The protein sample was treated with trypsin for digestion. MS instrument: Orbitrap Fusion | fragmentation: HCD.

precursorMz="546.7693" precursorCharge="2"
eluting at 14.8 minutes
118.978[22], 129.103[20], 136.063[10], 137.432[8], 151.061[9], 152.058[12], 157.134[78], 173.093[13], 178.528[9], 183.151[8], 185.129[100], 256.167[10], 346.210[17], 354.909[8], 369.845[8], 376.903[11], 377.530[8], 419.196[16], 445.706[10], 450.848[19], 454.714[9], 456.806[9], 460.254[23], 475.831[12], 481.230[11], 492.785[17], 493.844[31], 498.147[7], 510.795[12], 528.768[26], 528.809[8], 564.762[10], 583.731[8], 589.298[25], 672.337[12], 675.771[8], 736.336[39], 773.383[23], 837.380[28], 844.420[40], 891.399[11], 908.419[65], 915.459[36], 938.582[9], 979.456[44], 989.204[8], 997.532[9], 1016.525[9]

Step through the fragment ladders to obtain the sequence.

The neutral mass calculated from the precursor m/z 546.7693 and charge 2+ is 1091.524 Da.

Beginning at water plus a proton (19.018), read the y ions from the C-terminus:
y ion 346.210: +327.192 = an unresolved gap
y ion 460.254: +114.044 = N
y ion 589.298: +129.044 = E
y ion 736.336: +147.038 = M(+15.99)
y ion 837.380: +101.044 = T
y ion 908.419: +71.039 = A
y ion 979.456: +71.037 = A
Going from the last y ion to the whole peptide (MH+): 113.08 = L/I

Stepping through the b ions from the N-terminus, beginning from a proton (1.007):
b2 185.129: +184.122 = maybe A + L/I; order not shown
b3 256.167: +71.038 = A

So far the sequence reads LAATM(+15.99)EN[327.192 Da], with masses in place of the unread parts. Any L could be I.

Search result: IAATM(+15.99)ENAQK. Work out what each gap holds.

Gap 327.192 -> AQK (327.191)
Total: 1091.528 Da calculated, 1091.524 Da from the precursor.

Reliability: 99%
Annotation: 129.10: y1-H2O | 157.13: a2 | 173.09: AT internal | 185.13: b2 | 256.17: b3 | 346.21: y3 | 419.20: y7^2 | 445.71: y8-H2O^2 | 454.71: y8^2 | 460.25: y4 | 481.23: y9-H2O^2 | 589.30: y5 | 672.34: y6-CH4SO | 736.34: y6 | 773.38: y7-CH4SO | 837.38: y7 | 844.42: y8-CH4SO | 891.40: y8-NH3 | 908.42: y8 | 915.46: y9-CH4SO | 979.46: y9